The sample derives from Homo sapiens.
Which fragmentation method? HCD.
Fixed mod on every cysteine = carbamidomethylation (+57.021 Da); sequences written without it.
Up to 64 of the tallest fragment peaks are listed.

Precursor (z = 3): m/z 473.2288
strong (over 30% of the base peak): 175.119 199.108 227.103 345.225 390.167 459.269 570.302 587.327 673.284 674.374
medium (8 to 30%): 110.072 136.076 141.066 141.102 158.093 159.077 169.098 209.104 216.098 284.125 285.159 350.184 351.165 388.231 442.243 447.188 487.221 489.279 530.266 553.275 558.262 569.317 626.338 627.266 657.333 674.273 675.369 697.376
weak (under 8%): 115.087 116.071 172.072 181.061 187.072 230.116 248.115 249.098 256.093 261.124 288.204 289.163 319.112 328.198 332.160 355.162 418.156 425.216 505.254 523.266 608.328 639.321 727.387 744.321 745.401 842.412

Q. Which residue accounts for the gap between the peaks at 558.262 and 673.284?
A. Gap 115.022: aspartate (D), residue mass 115.027.

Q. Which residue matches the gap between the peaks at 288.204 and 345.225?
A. The gap equals 57.021 and corresponds to glycine (G), which has a residue mass of 57.021.

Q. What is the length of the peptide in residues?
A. 13 residues long.

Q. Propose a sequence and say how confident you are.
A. PEYPADASQNGIR
Posterior probability: 99%
Not ruled out: none

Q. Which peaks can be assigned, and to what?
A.
* 136.08 = immonium Y
* 141.07 = internal AS-H2O
* 141.10 = internal PA-CO
* 158.09 = y1-NH3
* 159.08 = internal AS
* 169.10 = internal PA
* 172.07 = internal NG
* 175.12 = y1
* 187.07 = internal AD
* 199.11 = a2
* 216.10 = internal SQ
* 227.10 = b2
* 261.12 = internal YP
* 284.13 = internal PAD
* 285.16 = internal NGI
* 288.20 = y2
* 328.20 = y3-NH3
* 332.16 = internal YPA
* 345.23 = y3
* 355.16 = internal PADA
* 390.17 = b3
* 442.24 = y4-NH3
* 447.19 = internal YPAD
* 459.27 = y4
* 487.22 = b4
* 530.27 = a5
* 558.26 = b5
* 570.30 = y5-NH3
* 587.33 = y5
* 657.33 = y6-NH3
* 673.28 = b6
* 727.39 = y7-H2O
* 744.32 = b7
* 745.40 = y7
* 842.41 = y8-H2O

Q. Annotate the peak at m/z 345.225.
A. It is y3 at m/z 345.225: the last 3 residues (GIR), charge 1+.

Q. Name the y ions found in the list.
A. y1, y2, y3, y4, y5 and y7.

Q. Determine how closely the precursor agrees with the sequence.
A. Calc. m/z 473.2284, error +0.9 ppm.

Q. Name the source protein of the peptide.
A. Intestinal-type alkaline phosphatase (ALPI, P09923), residues 234 to 246.